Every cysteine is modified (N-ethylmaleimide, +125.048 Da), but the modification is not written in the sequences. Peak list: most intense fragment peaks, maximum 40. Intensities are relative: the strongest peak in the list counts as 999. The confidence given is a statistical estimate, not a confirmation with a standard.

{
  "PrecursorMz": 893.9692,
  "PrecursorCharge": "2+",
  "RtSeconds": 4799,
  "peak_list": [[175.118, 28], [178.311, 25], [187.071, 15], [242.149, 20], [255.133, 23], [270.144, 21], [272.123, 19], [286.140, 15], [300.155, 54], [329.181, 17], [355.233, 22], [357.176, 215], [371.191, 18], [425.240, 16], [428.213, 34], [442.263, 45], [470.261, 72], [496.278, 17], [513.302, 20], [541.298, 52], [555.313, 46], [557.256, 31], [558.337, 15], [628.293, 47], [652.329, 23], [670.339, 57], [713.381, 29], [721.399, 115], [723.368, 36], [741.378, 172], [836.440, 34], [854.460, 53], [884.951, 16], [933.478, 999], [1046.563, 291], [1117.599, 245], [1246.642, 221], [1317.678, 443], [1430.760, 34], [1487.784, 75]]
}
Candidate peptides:
1) DAIGIAEALPDYQAAIR (prob. 99%)
Formula: C79H127N21O26; Monoisotopic mass: 1785.9261 Da; Cleavages seen: 11 of 16; Stretches of unproven order: D1-A2, P10-D11, Q13-I16
Peaks accounted for: 933.478 y8, 1317.678 y12, 1046.563 y9, 1117.599 y10, 1246.642 y11, 357.176 b4, 741.378 b8, 721.399 y6, 1487.784 y14, 470.261 b5, 670.339 b7, 300.155 b3, 854.460 b9, 541.298 b6, 442.263 a5, 723.368 b8-H2O, 1430.760 y13, 713.381 a8, 175.118 y1, 652.329 b7-H2O, 355.233 AIGI internal, 513.302 a6, 242.149 AIG internal, 272.123 AEA internal, 371.191 GIAE internal, 329.181 a4, 558.337 y5, 187.071 b2

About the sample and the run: Species listed for the study: Yarrowia lipolytica and Rhodotorula toruloides. Experimental condition: strain: IFO0880; material: cells; method: label-free data-dependent acquisition, Orbitrap Fusion Lumos. Peptides were generated by digestion with trypsin. Ions fragmented via HCD.